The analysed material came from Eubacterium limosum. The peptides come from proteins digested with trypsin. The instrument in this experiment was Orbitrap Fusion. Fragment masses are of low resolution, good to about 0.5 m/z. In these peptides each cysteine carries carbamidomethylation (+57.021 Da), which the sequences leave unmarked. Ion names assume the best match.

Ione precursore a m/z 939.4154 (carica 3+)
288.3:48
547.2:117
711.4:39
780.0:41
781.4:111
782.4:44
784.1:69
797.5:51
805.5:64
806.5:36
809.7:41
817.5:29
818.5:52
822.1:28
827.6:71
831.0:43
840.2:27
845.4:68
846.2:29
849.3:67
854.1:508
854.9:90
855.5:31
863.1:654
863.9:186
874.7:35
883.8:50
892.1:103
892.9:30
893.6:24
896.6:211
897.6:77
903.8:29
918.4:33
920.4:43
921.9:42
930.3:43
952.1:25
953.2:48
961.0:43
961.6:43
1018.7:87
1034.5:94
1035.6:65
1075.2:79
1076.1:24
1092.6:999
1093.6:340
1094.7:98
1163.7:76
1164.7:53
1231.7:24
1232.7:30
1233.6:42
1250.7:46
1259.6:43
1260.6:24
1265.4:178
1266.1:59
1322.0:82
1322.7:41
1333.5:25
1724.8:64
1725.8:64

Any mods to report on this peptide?
Yes: oxidation on M12.

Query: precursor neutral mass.
Take the m/z, subtract 1.00728, multiply what remains by 3, and you get 2815.224 Da.

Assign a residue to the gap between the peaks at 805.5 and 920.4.
The peaks are 114.9 apart, matching aspartate (D) with residue mass 115.0.

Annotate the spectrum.
288.3 y2+; 781.4 y6+; 896.6 y7+; 1092.6 y9+; 547.2 y9++; 1163.7 y10+; 1250.7 y11+; 892.1 y15++; 1075.2 y18++; 805.5 b6+; 920.4 b7+; 1034.5 b8+; 1259.6 b10+; 784.1 b12++; 827.6 b13++; 1724.8 b14+; 863.1 b14++; 961.0 b16++; 1018.7 b17++; 1265.4 b21++; 1322.0 b22++; 1232.7 y11-H2O+; 1233.6 y11-NH3+; 818.5 b13-H2O++; 854.1 b14-H2O++; 952.1 b16-H2O++; 1231.7 a10+; 782.4 y6+ M+1; 806.5 b6+ M+1; 897.6 y7+ M+1; 1035.6 b8+ M+1; 1093.6 y9+ M+1; 1164.7 y10+ M+1; 1260.6 b10+ M+1; 1725.8 b14+ M+1

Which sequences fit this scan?
- LYDYIHDNPQCM(+15.99)SAPVDYTNDIR, 0.99

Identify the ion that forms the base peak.
Assignment for m/z 1092.6: y9+, i.e. the last 9 residues (PVDYTNDIR), charge 1+.

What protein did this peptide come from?
Butyryl-CoA:acetate CoA-transferase (PTZ04_12760, A0ABT5UTF7), residues 285 to 307; number of other genes with the same peptide: 2.

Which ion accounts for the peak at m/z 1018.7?
What appears at m/z 1018.7 is b17++, namely the first 17 residues (LYDYIHDNPQCMSAPVD), charge 2+.

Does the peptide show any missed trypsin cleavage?
Zero missed sites.